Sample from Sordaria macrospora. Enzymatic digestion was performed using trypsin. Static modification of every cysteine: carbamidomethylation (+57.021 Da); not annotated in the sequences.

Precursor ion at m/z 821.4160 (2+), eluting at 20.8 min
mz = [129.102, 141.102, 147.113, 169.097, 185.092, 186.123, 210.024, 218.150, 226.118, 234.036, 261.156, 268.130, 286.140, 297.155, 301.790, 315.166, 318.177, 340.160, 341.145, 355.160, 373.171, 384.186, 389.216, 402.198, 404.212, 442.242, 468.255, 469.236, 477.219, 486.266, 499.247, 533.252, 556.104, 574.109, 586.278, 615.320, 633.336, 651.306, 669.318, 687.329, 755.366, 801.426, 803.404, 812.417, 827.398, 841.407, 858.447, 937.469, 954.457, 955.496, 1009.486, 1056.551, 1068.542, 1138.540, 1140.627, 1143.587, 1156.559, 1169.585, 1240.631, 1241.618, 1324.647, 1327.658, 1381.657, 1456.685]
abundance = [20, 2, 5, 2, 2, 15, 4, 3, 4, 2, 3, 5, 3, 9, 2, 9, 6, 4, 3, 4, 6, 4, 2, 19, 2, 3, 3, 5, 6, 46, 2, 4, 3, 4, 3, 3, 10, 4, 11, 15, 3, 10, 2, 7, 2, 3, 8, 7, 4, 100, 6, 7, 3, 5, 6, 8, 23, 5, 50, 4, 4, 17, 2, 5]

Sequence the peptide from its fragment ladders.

The precursor m/z of 821.4160 at charge 2+ translates to a neutral mass of 1640.817 Da.

We read the y series from the C-terminus, starting from water plus a proton (19.018):
y1 147.113: +128.095 = K
y2 261.156: +114.043 = N
y3 318.177: +57.021 = G
y4 389.216: +71.039 = A
y5 486.266: +97.050 = P
y6 633.336: +147.070 = F
y8 801.426: +168.090 = a gap consistent with A + P
y9 858.447: +57.021 = G
y10 955.496: +97.049 = P
y11 1056.551: +101.055 = T
y12 1143.587: +87.036 = S
y13 1240.631: +97.044 = P
y14 1327.658: +87.027 = S
y15 1456.685: +129.027 = E
End of the y ladder to MH+: 185.14 = a gap, left open

The b-ion series, read from the N-terminus, with a start of 1.007 (one proton):
b2 186.123: +185.116 = a gap consistent with G + K
b3 315.166: +129.043 = E
b4 402.198: +87.032 = S
b5 499.247: +97.049 = P
b6 586.278: +87.031 = S
b7 687.329: +101.051 = T
b9 841.407: +154.078 = a gap consistent with G + P
b11 1009.486: +168.079 = a gap consistent with A + P
b12 1156.559: +147.073 = F
b14 1324.647: +168.088 = a gap consistent with A + P
b15 1381.657: +57.010 = G
Interval from the last b ion to the full peptide (MH+ less H2O): 242.16 = a gap consistent with K + N

Putting the steps together: [185.116 Da]ESPSTPG[168.079 Da]FPAGNK. This is not a full sequence.

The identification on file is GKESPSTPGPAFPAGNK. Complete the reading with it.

- GK: calculated 185.116, observed 185.116
- PA: calculated 168.090, observed 168.079
Whole peptide: calculated 1640.816 Da, measured 1640.817.

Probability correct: 0.99
Ions assigned: y1 (147.113), y2 (261.156), y3 (318.177), y4 (389.216), y5 (486.266), y6 (633.336), y8 (801.426), y9 (858.447), y10 (955.496), y11 (1056.551), y12 (1143.587), y13 (1240.631), y14 (1327.658), y15 (1456.685), b2 (186.123), b3 (315.166), b4 (402.198), b5 (499.247), b6 (586.278), b7 (687.329), b9 (841.407), b11 (1009.486), b12 (1156.559), b14 (1324.647), b15 (1381.657), y1-H2O (129.102), y5-NH3 (469.236), b2-NH3 (169.097), b3-H2O (297.155), b4-H2O (384.186), b7-H2O (669.318), b12-H2O (1138.540), prec-H2O++ (812.417), int(SP) (185.092), int(GPA) (226.118), int(PST-H2O) (268.130), int(PST) (286.140), int(PAGN) (340.160), int(SPST) (373.171)